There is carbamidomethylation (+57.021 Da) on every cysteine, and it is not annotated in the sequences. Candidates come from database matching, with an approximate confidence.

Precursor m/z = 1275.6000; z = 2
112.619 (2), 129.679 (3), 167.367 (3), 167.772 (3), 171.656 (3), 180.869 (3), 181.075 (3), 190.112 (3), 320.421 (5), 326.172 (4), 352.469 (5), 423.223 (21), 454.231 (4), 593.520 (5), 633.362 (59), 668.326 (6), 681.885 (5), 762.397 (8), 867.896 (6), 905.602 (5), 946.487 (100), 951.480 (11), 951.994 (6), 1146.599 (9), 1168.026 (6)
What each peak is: 423.223 is y3 | 633.362 is y5 | 762.397 is y6 | 946.487 is y8 | 1146.599 is y10 | 326.172 is internal PLD | 454.231 is internal PLDQ | 668.326 is internal PLDQVD
Candidates, best first:
1) ENSSGSSPLDQVDSSLPSEPIFEK selected as M+1 | uncertain

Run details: This one is from Homo sapiens. Cleaved with trypsin. Fragmentation was carried out by HCD.